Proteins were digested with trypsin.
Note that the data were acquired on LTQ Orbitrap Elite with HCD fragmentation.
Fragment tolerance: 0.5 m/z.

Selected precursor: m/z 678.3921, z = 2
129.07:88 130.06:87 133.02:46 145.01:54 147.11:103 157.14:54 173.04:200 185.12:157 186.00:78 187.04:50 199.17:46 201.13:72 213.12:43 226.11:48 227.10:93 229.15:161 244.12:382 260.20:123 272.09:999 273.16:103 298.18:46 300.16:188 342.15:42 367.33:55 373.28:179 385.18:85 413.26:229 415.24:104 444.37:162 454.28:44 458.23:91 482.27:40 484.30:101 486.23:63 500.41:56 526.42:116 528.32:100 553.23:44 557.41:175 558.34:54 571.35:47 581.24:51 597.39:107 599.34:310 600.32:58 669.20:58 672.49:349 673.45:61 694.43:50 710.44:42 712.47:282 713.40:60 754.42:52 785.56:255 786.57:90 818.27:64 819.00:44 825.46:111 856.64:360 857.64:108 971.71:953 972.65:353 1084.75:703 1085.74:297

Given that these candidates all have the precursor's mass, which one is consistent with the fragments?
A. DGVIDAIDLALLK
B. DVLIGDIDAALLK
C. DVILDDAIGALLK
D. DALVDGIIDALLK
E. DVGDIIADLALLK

Candidate A. b and y ions with a match: 16 for A, 6 for B, 6 for C, 9 for D and 11 for E.

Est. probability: 99%
Matched peaks: 272.09 b3; 971.71 y9; 1084.75 y10; 244.12 a3; 856.64 y8; 972.65 y9 isotope; 672.49 y6; 1085.74 y10 isotope; 785.56 y7; 173.04 b2; 373.28 y3; 557.41 y5; 444.37 y4; 260.20 y2; 857.64 y8 isotope; 147.11 y1; 786.57 y7 isotope; 129.07 y1-H2O; 385.18 b4; 673.45 y6 isotope; 500.41 b5; 367.33 b4-H2O; 558.34 y5 isotope; 145.01 a2; 571.35 b6; 553.23 b6-H2O; 482.27 b5-H2O